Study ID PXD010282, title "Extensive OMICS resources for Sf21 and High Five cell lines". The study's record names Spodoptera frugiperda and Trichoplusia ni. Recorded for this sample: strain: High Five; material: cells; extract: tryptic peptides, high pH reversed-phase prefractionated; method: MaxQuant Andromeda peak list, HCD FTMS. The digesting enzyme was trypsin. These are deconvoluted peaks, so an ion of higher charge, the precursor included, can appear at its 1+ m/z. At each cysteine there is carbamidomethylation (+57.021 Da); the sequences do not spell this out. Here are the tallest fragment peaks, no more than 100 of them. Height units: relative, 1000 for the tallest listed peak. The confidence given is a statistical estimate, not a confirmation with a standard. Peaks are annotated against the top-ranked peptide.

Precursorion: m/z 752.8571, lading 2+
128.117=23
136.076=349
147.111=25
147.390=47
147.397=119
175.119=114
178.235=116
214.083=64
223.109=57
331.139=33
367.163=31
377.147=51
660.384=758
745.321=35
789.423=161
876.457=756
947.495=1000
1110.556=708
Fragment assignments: 175.119 (y1); 660.384 (y5); 789.423 (y6); 876.457 (y7); 947.495 (y8); 1110.556 (y9); 214.083 (b3-18); 377.147 (b4-18); 136.076 (imm(Y))
Likeliest peptide: GSSYYASEPIQFR
Posterior probability: 0.99
Mods: none; Molecular formula: C68H97N17O22; Calculated mass: 1503.6994 Da; Error: +0.2 ppm; Bonds covered: 6 of 12; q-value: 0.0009; Source protein: SFRICE_001244 (LOC118271247, A0A2H1V8B2); Position in protein: 32-44; Protein's organism: Spodoptera frugiperda; Order taken from the database: G1-Y4, P9-F12